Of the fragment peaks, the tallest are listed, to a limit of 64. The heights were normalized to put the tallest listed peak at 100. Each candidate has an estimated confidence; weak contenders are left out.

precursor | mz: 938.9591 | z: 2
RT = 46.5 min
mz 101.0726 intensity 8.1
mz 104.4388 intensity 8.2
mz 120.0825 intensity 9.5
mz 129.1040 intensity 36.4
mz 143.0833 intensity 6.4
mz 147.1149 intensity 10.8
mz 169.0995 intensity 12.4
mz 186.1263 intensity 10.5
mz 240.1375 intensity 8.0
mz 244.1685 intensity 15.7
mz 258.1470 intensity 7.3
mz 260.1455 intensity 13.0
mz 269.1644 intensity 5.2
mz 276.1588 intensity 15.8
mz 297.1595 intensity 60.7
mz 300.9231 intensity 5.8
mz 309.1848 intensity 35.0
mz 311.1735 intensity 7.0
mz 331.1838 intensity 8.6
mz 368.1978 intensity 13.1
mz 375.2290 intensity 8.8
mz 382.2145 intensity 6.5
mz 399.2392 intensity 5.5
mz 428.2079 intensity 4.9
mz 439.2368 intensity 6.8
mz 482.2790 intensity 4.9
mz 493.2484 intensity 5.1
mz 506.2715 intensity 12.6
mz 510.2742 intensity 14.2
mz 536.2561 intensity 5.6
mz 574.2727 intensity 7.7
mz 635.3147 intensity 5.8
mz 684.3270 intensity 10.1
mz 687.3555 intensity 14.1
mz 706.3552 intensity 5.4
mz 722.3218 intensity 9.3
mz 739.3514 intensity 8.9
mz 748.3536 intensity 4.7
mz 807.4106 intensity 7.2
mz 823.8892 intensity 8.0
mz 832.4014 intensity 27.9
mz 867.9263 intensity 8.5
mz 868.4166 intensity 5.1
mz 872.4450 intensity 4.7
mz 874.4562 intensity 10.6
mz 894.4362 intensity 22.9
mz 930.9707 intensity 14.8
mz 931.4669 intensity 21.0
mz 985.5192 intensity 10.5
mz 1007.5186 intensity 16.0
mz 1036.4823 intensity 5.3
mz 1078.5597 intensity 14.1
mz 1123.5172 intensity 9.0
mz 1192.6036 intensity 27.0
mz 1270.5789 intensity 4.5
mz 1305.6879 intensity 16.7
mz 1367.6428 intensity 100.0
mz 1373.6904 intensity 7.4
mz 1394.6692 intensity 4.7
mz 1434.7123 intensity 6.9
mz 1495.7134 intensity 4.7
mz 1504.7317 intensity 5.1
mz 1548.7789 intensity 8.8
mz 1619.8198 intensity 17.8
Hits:
1) AAAPAQPFSSNLGEMETR	0.99
Modified residues: none; Molecular formula: C79H125N23O28S; Error: +13.4 ppm; Intensity explained: 46%; Backbone bonds with an ion: 10 of 17; Taxon: Carnobacterium maltaromaticum; Observed mass: 1875.904 Da
Fragment matches: y(4) at 536.2561 | y(6) at 722.3218 | y(9) at 1036.4823 | y(10) at 1123.5172 | y(11) at 1270.5789 | y(12) at 1367.6428 | y(12)^2 at 684.3270 | y(13) at 1495.7134 | y(13)^2 at 748.3536 | y(15)^2 at 832.4014 | y(16)^2 at 867.9263 | b(2) at 143.0833 | b(4) at 311.1735 | b(5) at 382.2145 | b(6) at 510.2742 | y(13)-18^2 at 739.3514 | y(15)-17^2 at 823.8892 | y(17)-18^2 at 894.4362 | b(6)-17 at 493.2484 | a(3) at 186.1263 | a(6) at 482.2790 | int(AAP) at 240.1375 | int(PAQ) at 297.1595 | int(APAQ) at 368.1978 | imm. Q at 101.0726 | imm. F at 120.0825

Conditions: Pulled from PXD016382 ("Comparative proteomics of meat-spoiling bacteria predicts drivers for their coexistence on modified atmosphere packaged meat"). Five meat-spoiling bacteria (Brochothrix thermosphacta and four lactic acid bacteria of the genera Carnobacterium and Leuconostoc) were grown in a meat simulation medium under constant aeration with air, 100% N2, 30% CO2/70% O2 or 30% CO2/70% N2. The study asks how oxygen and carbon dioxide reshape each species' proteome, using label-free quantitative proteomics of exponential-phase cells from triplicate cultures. Sample conditions: material: bacterial cells; medium: meat simulation medium; time: exponential growth phase. Protein digestion was performed with trypsin. The spectra come from Q Exactive HF-X, and fragmentation was by HCD.